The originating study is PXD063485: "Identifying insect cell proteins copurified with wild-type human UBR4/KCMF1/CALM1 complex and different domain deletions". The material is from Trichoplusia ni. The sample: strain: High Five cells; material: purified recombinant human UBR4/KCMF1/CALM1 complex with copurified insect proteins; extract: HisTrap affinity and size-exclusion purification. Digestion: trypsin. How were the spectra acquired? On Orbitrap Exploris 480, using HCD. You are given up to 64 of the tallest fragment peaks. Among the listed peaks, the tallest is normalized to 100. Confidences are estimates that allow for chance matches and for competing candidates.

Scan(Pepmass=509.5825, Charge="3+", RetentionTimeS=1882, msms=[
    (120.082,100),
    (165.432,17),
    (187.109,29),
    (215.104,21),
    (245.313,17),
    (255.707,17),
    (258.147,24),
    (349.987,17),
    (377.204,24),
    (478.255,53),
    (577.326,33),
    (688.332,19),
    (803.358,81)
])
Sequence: DVRDTTDFVTTEK [confident]
Modifications: none
Formula: C64H103N17O26
Theoretical neutral mass: 1525.7260 Da
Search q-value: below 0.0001
From protein: Titin isoform X1 (LOC113495447, A0A7E5VNR1)
Location: 741-753
Species: Trichoplusia ni
Observed mass: 1525.726 Da
Residues the ladder does not order: D1-V2, R3-T6, T11-K13
Peak annotations: 120.082: imm F; 803.358: b7; 478.255: y4; 577.326: y5; 187.109: a2; 258.147: y2-18; 377.204: y3; 215.104: b2; 688.332: b6